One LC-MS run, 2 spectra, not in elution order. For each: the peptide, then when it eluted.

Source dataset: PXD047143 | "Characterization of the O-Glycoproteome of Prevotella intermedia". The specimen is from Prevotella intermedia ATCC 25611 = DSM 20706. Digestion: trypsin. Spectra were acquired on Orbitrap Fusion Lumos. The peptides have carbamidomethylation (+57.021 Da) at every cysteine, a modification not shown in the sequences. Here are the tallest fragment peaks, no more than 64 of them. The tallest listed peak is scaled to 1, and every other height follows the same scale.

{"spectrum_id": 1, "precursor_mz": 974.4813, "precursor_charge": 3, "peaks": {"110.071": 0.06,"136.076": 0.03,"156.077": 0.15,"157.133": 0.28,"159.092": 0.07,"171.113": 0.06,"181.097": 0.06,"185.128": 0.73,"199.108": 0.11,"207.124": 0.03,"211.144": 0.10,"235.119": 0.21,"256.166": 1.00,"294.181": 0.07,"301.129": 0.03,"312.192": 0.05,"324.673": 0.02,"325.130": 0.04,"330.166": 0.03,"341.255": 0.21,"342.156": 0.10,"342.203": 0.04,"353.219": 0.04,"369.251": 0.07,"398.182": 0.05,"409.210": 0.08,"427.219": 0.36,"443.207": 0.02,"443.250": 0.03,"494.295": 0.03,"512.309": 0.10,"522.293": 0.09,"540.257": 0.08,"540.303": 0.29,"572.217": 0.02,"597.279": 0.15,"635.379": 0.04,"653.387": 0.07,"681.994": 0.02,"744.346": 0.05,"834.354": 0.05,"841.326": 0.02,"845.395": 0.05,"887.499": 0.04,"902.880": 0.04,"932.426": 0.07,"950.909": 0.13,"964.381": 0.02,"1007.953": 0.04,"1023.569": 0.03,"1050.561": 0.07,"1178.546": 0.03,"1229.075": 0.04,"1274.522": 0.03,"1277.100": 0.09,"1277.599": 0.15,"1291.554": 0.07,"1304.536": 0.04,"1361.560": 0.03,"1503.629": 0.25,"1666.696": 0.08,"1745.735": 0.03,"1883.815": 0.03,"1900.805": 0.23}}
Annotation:
imm. H 110.071
imm. Y 136.076
y1+ 156.077
a2+ 157.133
imm. W 159.092
int PT-CO 171.113
int PT-H2O 181.097
b2+ 185.128
int PT 199.108
int PH-CO 207.124
int IP 211.144
int PH 235.119
b3+ 256.166
int IPT-H2O 294.181
int HY 301.129
int IPT 312.192
int TID 330.166
a4+ 341.255
y2+ 342.156
int IDI 342.203
int AAIP 353.219
b4+ 369.251
int PHY 398.182
int PTID 427.219
y3+ 443.207
int TIDI 443.250
y4+ 540.257
int PTIDI 540.303
int PDCAQ 572.217
y5+ 597.279
int PTIDII 653.387
y6+ 744.346
y7+ 845.395
y8+ 932.426
y16++ 950.909
y11-NH3+ 1274.522
y22++ 1277.100
y22++ isotope 1277.599
y11+ 1291.554
y13+ 1503.629
y14+ 1666.696
y16+ 1900.805
Assignment: IAAIPTIDIIPHYPDCAQSTFGPTWH
How sure: near certain
Retention time: 52.4 min

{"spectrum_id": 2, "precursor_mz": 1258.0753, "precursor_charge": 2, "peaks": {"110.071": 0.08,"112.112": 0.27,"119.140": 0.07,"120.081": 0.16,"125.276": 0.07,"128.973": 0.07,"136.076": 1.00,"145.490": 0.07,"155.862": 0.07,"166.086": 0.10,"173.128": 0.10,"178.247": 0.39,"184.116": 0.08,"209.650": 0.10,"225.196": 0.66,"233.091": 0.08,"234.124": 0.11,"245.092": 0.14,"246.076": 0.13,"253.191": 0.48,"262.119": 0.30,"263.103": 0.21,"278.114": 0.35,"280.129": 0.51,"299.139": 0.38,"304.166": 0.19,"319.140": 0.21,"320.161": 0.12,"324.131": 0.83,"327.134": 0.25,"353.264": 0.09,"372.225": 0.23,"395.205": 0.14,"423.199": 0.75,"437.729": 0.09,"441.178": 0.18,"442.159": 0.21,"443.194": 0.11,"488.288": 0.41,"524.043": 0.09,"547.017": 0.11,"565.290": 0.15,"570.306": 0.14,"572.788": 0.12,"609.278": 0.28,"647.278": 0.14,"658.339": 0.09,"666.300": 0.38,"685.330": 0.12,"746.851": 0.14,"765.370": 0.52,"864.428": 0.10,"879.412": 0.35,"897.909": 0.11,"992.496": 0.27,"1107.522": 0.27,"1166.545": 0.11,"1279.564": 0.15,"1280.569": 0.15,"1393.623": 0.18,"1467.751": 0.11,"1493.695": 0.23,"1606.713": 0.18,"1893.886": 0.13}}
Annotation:
imm. H 110.071
imm. F 120.081
imm. Y 136.076
y1+ 166.086
y2-H2O+ 262.119
y2-NH3+ 263.103
int YN 278.114
y2+ 280.129
int YY-CO 299.139
int FGV 304.166
int NFG 319.140
int GVY 320.161
b3+ 324.131
int YY 327.134
a4+ 395.205
b4+ 423.199
int YYN 441.178
y3+ 443.194
b5+ 609.278
b6+ 666.300
b14++ 746.851
b7+ 765.370
b8+ 879.412
b9+ 992.496
b10+ 1107.522
b12+ 1279.564
b12+ isotope 1280.569
b13+ 1393.623
b15+ 1606.713
Assignment: DAHVWGVNLDGN[Deamidated]NVNFGVYYNF
How sure: very likely
Lower-ranked matches: DAHVWGVNLDGNN[Deamidated]VNFGVYYNF [long shot]
Same sequence; the site is what is uncertain.
Retention time: 63.4 min